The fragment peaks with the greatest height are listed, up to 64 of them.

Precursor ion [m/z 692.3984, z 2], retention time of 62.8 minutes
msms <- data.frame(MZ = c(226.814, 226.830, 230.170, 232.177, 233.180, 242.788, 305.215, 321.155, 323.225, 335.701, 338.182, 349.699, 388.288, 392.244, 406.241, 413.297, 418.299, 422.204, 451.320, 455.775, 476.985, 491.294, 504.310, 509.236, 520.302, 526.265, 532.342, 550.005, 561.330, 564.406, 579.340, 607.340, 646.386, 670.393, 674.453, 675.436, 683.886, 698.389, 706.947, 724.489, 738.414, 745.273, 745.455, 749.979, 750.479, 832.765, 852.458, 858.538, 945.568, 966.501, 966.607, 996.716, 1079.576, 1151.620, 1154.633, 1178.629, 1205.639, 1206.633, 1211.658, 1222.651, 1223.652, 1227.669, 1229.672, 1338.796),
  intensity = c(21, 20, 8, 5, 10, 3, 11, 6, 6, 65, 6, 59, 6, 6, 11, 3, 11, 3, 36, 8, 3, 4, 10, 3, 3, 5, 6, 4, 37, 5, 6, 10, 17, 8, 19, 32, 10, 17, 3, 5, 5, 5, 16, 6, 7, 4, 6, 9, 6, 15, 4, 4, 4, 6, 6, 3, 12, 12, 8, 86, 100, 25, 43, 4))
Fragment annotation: y2 +YR at 338.182 | y4 +ST at 526.265 | y6 +VI at 738.414 | y7 +N at 852.458 | y8 +N at 966.501 | b1 +(+304.21)-L at 418.299 | b2 +N at 532.342 | b3 +N at 646.386 | b4 +V at 745.455 | b5 +I at 858.538 | b6 +S at 945.568 | y2-NH3 at 321.155 | y3-NH3 at 422.204 | y4-NH3 at 509.236 | parent-NH3++ at 683.886 | whole tag at 305.215
Possible identities:
- (+304.21)-LNNVISTYR (strong)
Mods: a TMTpro tag on the N-terminus
Molecular formula: C55[13C]7H103N15[15N]2O18
Calculated monoisotopic mass: 1382.7843 Da
Precursor error: -1.4 ppm
Intensity explained: 15%
Bonds covered: 7 of 8
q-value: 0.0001
Organism: Bdellovibrio bacteriovorus
Residues the ladder does not order: Y8-R9

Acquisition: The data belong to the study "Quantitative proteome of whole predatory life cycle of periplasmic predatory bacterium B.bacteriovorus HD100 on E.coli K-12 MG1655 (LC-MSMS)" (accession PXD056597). The sample derives from Bdellovibrio bacteriovorus HD100. Experimental condition: strain: HD100 and K-12 MG1655; material: cell pellet; genotype: wild type; medium: Ca/HEPES buffer. Proteins were cut into peptides with trypsin. The measurements were made on Orbitrap Fusion Lumos.